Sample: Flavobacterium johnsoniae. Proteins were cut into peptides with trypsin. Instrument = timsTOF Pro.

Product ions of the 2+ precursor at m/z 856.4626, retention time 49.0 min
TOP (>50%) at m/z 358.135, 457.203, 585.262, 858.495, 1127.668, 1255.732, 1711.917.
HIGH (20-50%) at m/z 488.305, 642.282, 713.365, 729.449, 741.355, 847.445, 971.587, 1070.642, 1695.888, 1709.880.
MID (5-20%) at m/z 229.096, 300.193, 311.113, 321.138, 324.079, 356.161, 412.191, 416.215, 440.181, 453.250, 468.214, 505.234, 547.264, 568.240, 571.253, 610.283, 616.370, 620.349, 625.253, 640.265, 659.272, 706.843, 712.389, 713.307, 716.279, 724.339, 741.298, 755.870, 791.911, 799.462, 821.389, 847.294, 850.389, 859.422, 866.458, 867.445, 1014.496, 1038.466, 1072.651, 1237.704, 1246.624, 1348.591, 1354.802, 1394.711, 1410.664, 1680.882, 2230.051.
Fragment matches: 229.096 b2 | 358.135 b3 | 440.181 b4-NH3 | 457.203 b4 | 488.305 y4 | 568.240 b5-NH3 | 585.262 b5 | 616.370 y5 | 625.253 b6-NH3 | 642.282 b6 | 724.339 b7-NH3 | 729.449 y6 | 741.355 b7 | 847.445 precursor-H2O^2 | 858.495 y7 | 971.587 y8 | 1070.642 y9 | 1127.668 y10 | 1237.704 y11-H2O | 1255.732 y11 | 1354.802 y12 | 1711.917 precursor
Proposed sequence: NNEVQGVIELQDIIK (prob. 99%)
Chemical formula: C74H126N20O26 | Precursor error: -2.7 ppm | Bonds covered: 10 of 14 | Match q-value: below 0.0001 | Source protein: Potassium-transporting ATPase ATP-binding subunit (kdpB, A5FIF8) | Position in protein: 441-455 | Observed mass: 1710.911 Da | Stretches of unproven order: D12-K15